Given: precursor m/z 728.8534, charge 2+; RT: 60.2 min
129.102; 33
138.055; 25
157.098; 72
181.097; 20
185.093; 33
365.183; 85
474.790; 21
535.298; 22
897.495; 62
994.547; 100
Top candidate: SPPT[Phospho]PPPPAPGPHK [85%]; or S[Phospho]PPTPPPPAPGPHK [5%]
Too few site-determining ions to place the modification firmly.
Formula: C64H98N17O20P
Monoisotopic mass: 1455.6912 Da
Mass error: +0.7 ppm
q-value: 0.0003
Taxon: Caenorhabditis elegans
Fragment assignments under the best match:
129.102 y1-H2O
157.098 a2
185.093 b2
365.183 b4-H3PO4
535.298 y5
897.495 y9
994.547 y10

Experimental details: Species sampled: Caenorhabditis elegans. Conditions of this sample: material: whole animals, neuronal proteins labelled by TurboID; genotype: pan-neuronal pkc-1(A160E) gain of function; pan-neuronal TurboID; time: young adult; extract: streptavidin-enriched proteins, phosphopeptides. The proteins were cleaved with trypsin. Instrument = Q Exactive HF; fragmentation = HCD.